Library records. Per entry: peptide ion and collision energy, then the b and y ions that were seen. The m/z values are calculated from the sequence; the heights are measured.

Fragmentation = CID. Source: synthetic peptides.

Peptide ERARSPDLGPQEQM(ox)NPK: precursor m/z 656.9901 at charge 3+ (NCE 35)
peak(1456.674, 0.5)(y13)  peak(1369.642, 0.9)(y12)  peak(1336.660, 0.2)(b12)  peak(1272.589, 0.1)(y11)  peak(1157.562, 35.2)(y10)
peak(1079.559, 0.1)(b10)  peak(1044.478, 7.2)(y9)  peak(987.456, 6.4)(y8)  peak(982.506, 1.6)(b9)  peak(925.485, 1.6)(b8)
peak(920.460, 3.6)(y16^2)  peak(911.929, 5.8)(b16^2)  peak(890.404, 5.7)(y7)  peak(863.402, 51.3)(b15^2)  peak(842.410, 8.2)(y15^2)
peak(812.401, 7.8)(b7)  peak(806.891, 12.4)(y14^2)  peak(806.381, 12.4)(b14^2)  peak(762.345, 7.2)(y6)  peak(732.863, 20.7)(b13^2)
peak(697.374, 1.9)(b6)  peak(685.324, 1.4)(y12^2)  peak(668.834, 23.0)(b12^2)  peak(633.302, 11.1)(y5)  peak(604.313, 8.8)(b11^2)
peak(600.321, 3.9)(b5)  peak(579.285, 2.2)(y10^2)  peak(540.283, 3.9)(b10^2)  peak(522.743, 2.8)(y9^2)  peak(513.289, 3.1)(b4)
peak(505.244, 5.7)(y4)  peak(494.232, 13.1)(y8^2)  peak(491.757, 7.9)(b9^2)  peak(463.246, 8.0)(b8^2)  peak(445.705, 1.7)(y7^2)
peak(406.704, 100.0)(b7^2)  peak(358.208, 5.3)(y3)  peak(357.188, 2.8)(b3)  peak(349.191, 1.7)(b6^2)  peak(317.155, 0.3)(y5^2)
peak(300.664, 3.8)(b5^2)  peak(286.151, 4.5)(b2)  peak(257.148, 3.7)(b4^2)  peak(253.126, 0.9)(y4^2)  peak(244.166, 14.7)(y2)

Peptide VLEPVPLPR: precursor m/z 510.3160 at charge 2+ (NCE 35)
peak(920.556, 0.4)(y8)  peak(845.513, 0.2)(b8)  peak(807.472, 26.0)(y7)  peak(748.460, 1.7)(b7)  peak(678.430, 100.0)(y6)
peak(635.376, 0.2)(b6)  peak(581.377, 1.0)(y5)  peak(538.324, 9.0)(b5)  peak(482.309, 21.3)(y4)  peak(460.782, 2.1)(y8^2)
peak(439.255, 0.7)(b4)  peak(404.240, 28.8)(y7^2)  peak(385.256, 0.6)(y3)  peak(342.202, 38.7)(b3)  peak(339.719, 7.6)(y6^2)
peak(291.192, 1.7)(y5^2)  peak(272.172, 7.2)(y2)  peak(241.658, 2.7)(y4^2)  peak(213.160, 29.8)(b2)  peak(175.119, 0.4)(y1)

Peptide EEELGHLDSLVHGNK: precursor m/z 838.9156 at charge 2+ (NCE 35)
peak(1547.781, 0.2)(y14)  peak(1530.718, 1.2)(b14)  peak(1418.739, 0.5)(y13)  peak(1416.675, 1.6)(b13)  peak(1359.654, 8.6)(b12)
peak(1289.696, 1.7)(y12)  peak(1222.595, 17.0)(b11)  peak(1176.612, 15.0)(y11)  peak(1123.527, 3.9)(b10)  peak(1119.591, 11.3)(y10)
peak(1010.443, 1.2)(b9)  peak(982.532, 18.9)(y9)  peak(923.411, 11.6)(b8)  peak(869.448, 16.0)(y8)  peak(808.384, 11.2)(b7)
peak(774.394, 100.0)(y14^2)  peak(765.863, 16.0)(b14^2)  peak(754.421, 18.9)(y7)  peak(709.873, 8.4)(y13^2)  peak(708.841, 2.5)(b13^2)
peak(695.299, 9.3)(b6)  peak(680.331, 1.7)(b12^2)  peak(667.389, 4.3)(y6)  peak(645.352, 10.1)(y12^2)  peak(611.801, 0.4)(b11^2)
peak(588.810, 5.6)(y11^2)  peak(562.267, 0.6)(b10^2)  peak(560.299, 2.7)(y10^2)  peak(558.241, 1.6)(b5)  peak(554.305, 4.5)(y5)
peak(501.219, 0.4)(b4)  peak(462.209, 0.5)(b8^2)  peak(455.236, 12.8)(y4)  peak(435.227, 0.5)(y8^2)  peak(388.135, 2.5)(b3)
peak(318.177, 6.0)(y3)  peak(261.156, 1.0)(y2)  peak(259.092, 0.6)(b2)

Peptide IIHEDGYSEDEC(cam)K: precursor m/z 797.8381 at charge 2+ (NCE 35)
peak(1481.585, 0.1)(y12)  peak(1448.563, 1.6)(b12)  peak(1368.501, 6.4)(y11)  peak(1288.533, 4.6)(b11)  peak(1231.442, 16.7)(y10)
peak(1159.490, 4.9)(b10)  peak(1102.399, 19.0)(y9)  peak(1044.463, 2.7)(b9)  peak(987.372, 15.0)(y8)  peak(930.351, 3.0)(y7)
peak(915.421, 1.5)(b8)  peak(828.389, 5.6)(b7)  peak(767.288, 9.1)(y6)  peak(741.296, 7.5)(y12^2)  peak(724.785, 0.2)(b12^2)
peak(684.754, 100.0)(y11^2)  peak(680.256, 2.1)(y5)  peak(665.325, 1.7)(b6)  peak(644.770, 0.2)(b11^2)  peak(616.225, 0.1)(y10^2)
peak(608.304, 6.3)(b5)  peak(580.249, 0.5)(b10^2)  peak(551.213, 4.1)(y4)  peak(522.735, 0.1)(b9^2)  peak(494.190, 0.5)(y8^2)
peak(493.277, 3.1)(b4)  peak(465.679, 0.6)(y7^2)  peak(458.214, 0.1)(b8^2)  peak(436.186, 3.0)(y3)  peak(414.698, 0.1)(b7^2)
peak(384.147, 0.1)(y6^2)  peak(364.234, 7.4)(b3)  peak(333.166, 0.1)(b6^2)  peak(307.143, 4.2)(y2)  peak(227.175, 0.1)(b2)

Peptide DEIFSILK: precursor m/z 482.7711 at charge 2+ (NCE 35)
peak(849.508, 0.3)(y7)  peak(818.429, 4.8)(b7)  peak(720.465, 100.0)(y6)  peak(705.345, 1.6)(b6)  peak(607.381, 94.0)(y5)
peak(592.261, 1.3)(b5)  peak(505.229, 4.4)(b4)  peak(460.313, 19.6)(y4)  peak(425.258, 1.1)(y7^2)  peak(373.281, 2.3)(y3)
peak(360.736, 3.6)(y6^2)  peak(358.161, 25.7)(b3)  peak(304.194, 0.1)(y5^2)  peak(260.197, 3.4)(y2)  peak(245.077, 65.2)(b2)
peak(147.113, 1.8)(y1)

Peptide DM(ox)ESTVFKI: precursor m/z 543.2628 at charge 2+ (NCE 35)
peak(970.491, 0.3)(y8)  peak(954.424, 30.3)(b8)  peak(826.329, 100.0)(b7)  peak(823.456, 88.6)(y7)  peak(694.413, 46.4)(y6)
peak(679.260, 36.6)(b6)  peak(607.381, 20.6)(y5)  peak(580.192, 5.8)(b5)  peak(506.334, 22.1)(y4)  peak(485.749, 20.7)(y8^2)
peak(479.144, 14.1)(b4)  peak(477.715, 68.2)(b8^2)  peak(412.232, 1.7)(y7^2)  peak(407.265, 73.0)(y3)  peak(392.112, 24.5)(b3)
peak(347.710, 0.4)(y6^2)  peak(304.194, 0.2)(y5^2)  peak(263.070, 32.4)(b2)  peak(260.197, 66.9)(y2)  peak(253.670, 0.3)(y4^2)

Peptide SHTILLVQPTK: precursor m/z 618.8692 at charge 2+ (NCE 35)
peak(1090.625, 3.9)(b10)  peak(1012.640, 100.0)(y9)  peak(989.578, 0.8)(b9)  peak(911.592, 66.4)(y8)  peak(892.525, 30.3)(b8)
peak(798.508, 61.6)(y7)  peak(764.466, 38.5)(b7)  peak(685.424, 45.5)(y6)  peak(665.398, 26.4)(b6)  peak(575.353, 8.7)(y10^2)
peak(572.340, 36.6)(y5)  peak(552.314, 27.0)(b5)  peak(545.816, 0.7)(b10^2)  peak(495.293, 0.1)(b9^2)  peak(473.272, 23.0)(y4)
peak(456.300, 16.9)(y8^2)  peak(439.230, 14.1)(b4)  peak(382.737, 0.2)(b7^2)  peak(345.213, 36.3)(y3)  peak(343.216, 0.5)(y6^2)
peak(333.203, 0.5)(b6^2)  peak(326.146, 20.8)(b3)  peak(248.160, 1.9)(y2)  peak(225.098, 57.0)(b2)

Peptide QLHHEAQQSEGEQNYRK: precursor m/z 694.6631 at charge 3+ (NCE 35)
peak(1779.768, 0.1)(b15)  peak(1566.714, 0.4)(y13)  peak(1437.672, 0.3)(y12)  peak(1374.603, 0.2)(b12)  peak(1366.635, 0.3)(y11)
peak(1245.561, 0.1)(b11)  peak(1238.576, 1.3)(y10)  peak(1188.539, 0.7)(b10)  peak(1110.517, 8.8)(y9)  peak(1059.497, 0.2)(b9)
peak(1023.485, 6.8)(y8)  peak(977.462, 2.1)(y16^2)  peak(972.465, 0.7)(b8)  peak(920.920, 100.0)(y15^2)  peak(894.443, 19.0)(y7)
peak(890.388, 0.9)(b15^2)  peak(852.390, 86.3)(y14^2)  peak(844.406, 3.4)(b7)  peak(837.421, 3.8)(y6)  peak(808.856, 0.5)(b14^2)
peak(783.861, 39.5)(y13^2)  peak(751.835, 1.0)(b13^2)  peak(719.339, 29.4)(y12^2)  peak(716.347, 1.2)(b6)  peak(708.379, 9.4)(y5)
peak(683.821, 76.9)(y11^2)  peak(623.284, 0.4)(b11^2)  peak(619.792, 5.9)(y10^2)  peak(594.773, 2.0)(b10^2)  peak(580.320, 7.6)(y4)
peak(555.762, 6.4)(y9^2)  peak(530.252, 0.7)(b9^2)  peak(516.268, 0.6)(b4)  peak(512.246, 10.8)(y8^2)  peak(486.736, 1.1)(b8^2)
peak(466.277, 4.1)(y3)  peak(447.725, 27.7)(y7^2)  peak(422.707, 4.1)(b7^2)  peak(419.214, 1.7)(y6^2)  peak(379.209, 2.0)(b3)
peak(358.677, 1.1)(b6^2)  peak(354.693, 4.9)(y5^2)  peak(303.214, 2.5)(y2)  peak(258.638, 0.2)(b4^2)  peak(242.150, 0.3)(b2)
peak(233.642, 0.1)(y3^2)

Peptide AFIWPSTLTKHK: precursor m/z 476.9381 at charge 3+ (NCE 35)
peak(1017.540, 0.1)(b9)  peak(911.531, 1.3)(y8)  peak(814.478, 0.5)(y7)  peak(727.446, 0.1)(y6)  peak(702.361, 0.1)(b6)
peak(679.385, 3.5)(y11^2)  peak(641.851, 1.3)(b11^2)  peak(626.398, 0.1)(y5)  peak(615.329, 0.2)(b5)  peak(605.851, 100.0)(y10^2)
peak(573.321, 0.8)(b10^2)  peak(549.309, 44.1)(y9^2)  peak(518.276, 3.1)(b4)  peak(513.314, 0.3)(y4)  peak(456.269, 11.1)(y8^2)
peak(412.267, 0.5)(y3)  peak(407.743, 0.5)(y7^2)  peak(364.227, 0.7)(y6^2)  peak(332.197, 11.7)(b3)  peak(284.172, 1.1)(y2)
peak(257.161, 0.1)(y4^2)  peak(219.113, 30.1)(b2)  peak(147.113, 0.1)(y1)

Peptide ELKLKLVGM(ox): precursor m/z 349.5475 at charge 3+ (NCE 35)
peak(676.406, 0.1)(y6)  peak(612.408, 0.1)(b5)  peak(563.322, 0.2)(y5)  peak(484.313, 0.4)(b4)  peak(441.295, 4.2)(b8^2)
peak(435.227, 0.7)(y4)  peak(412.784, 0.7)(b7^2)  peak(402.754, 0.4)(y7^2)  peak(371.229, 0.1)(b3)  peak(363.250, 0.2)(b6^2)
peak(338.707, 0.4)(y6^2)  peak(322.143, 100.0)(y3)  peak(282.165, 0.1)(y5^2)  peak(243.134, 0.2)(b2)  peak(223.075, 14.2)(y2)
peak(186.118, 0.2)(b3^2)  peak(166.053, 7.0)(y1)